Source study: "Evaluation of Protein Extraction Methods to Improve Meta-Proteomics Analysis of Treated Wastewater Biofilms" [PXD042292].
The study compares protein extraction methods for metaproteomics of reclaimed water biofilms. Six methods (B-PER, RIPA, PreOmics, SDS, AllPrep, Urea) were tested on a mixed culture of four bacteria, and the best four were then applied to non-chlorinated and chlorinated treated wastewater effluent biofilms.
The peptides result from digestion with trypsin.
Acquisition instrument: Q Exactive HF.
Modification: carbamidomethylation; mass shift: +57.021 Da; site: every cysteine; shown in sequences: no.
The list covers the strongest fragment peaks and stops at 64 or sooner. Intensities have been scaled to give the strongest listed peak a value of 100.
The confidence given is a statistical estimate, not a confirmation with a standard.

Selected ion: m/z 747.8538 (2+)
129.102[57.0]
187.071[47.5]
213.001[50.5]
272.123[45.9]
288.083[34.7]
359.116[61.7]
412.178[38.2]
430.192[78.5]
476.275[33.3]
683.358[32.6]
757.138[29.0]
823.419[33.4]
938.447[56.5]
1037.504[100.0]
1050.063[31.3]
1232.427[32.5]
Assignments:
  1037.50 y9
  359.12 b4
  129.10 y1-H2O
  938.45 y8
  187.07 b2
  272.12 internal DGV
  288.08 internal DDG
  823.42 y7
  476.28 y4
Hits:
  ADDGVVDAEFTEVK (confidence 0.90)
Mods: none
Explained intensity: 62%
Cleavages seen: 6 of 13
Protein: Chaperone protein DnaK (dnaK, S7WIJ8)
Protein positions: 630-643
Taxon: Acinetobacter junii
Neutral mass: 1493.693 Da